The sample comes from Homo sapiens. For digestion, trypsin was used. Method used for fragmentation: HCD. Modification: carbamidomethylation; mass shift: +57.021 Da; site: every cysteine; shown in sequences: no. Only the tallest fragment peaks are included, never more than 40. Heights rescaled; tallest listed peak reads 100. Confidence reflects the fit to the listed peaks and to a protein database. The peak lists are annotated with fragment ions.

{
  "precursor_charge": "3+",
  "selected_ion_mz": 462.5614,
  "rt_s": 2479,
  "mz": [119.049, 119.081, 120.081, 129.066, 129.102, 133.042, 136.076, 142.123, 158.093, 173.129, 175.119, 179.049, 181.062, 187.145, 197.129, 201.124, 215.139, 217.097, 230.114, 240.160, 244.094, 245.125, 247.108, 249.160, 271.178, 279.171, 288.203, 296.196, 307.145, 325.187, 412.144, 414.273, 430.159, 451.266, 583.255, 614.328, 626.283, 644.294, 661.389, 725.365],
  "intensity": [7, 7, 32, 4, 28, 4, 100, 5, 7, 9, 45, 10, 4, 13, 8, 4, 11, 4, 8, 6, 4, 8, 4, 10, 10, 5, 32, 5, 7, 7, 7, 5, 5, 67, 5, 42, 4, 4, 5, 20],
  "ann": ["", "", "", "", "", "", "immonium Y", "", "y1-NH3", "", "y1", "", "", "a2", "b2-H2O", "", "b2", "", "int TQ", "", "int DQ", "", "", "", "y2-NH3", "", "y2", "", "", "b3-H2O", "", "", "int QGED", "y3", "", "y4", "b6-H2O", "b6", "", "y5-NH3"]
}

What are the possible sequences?
LTQGEDQYYLR [99%]

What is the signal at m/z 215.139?
m/z: 215.139 | Ion: b2 | Description: the first 2 residues (LT), charge 1+